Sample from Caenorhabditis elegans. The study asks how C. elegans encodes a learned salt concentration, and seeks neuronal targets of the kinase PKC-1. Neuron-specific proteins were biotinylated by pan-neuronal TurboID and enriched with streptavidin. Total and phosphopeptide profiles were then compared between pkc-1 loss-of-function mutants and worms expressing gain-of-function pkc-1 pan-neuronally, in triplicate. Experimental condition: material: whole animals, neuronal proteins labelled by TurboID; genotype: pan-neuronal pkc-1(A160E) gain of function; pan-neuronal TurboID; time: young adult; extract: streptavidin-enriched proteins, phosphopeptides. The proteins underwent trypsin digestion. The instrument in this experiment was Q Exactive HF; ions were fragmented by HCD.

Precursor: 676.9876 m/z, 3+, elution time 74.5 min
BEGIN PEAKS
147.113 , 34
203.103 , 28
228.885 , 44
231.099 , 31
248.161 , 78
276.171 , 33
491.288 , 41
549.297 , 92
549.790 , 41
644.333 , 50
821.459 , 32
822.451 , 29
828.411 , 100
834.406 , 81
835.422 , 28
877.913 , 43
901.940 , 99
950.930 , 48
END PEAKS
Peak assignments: {"y1 +K": 147.113, "y2 +T": 248.161, "y5 +TAA": 491.288, "y8 +PMD": 834.406, "y17 2+": 950.930, "b2 +KF": 276.171, "y16-H3PO4 2+": 828.411, "y17-H3PO4 2+": 901.940, "b10-H3PO4 2+": 549.297, "p-H3PO4 3+": 644.333}
Matches:
  KFAEVERPAS(ph)PMDTAATK (good)
Formula: C84H138N23O31PS; Calculated monoisotopic mass: 2027.9387 Da; Matched intensity: 70%; Bond coverage: 6 of 17; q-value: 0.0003; From protein: RIIa domain-containing protein (CELE_F39H12.3, Q20199); Position in protein: 70-87; Order not fixed by the main ion series: A3-S10, P11-D13, T14-A16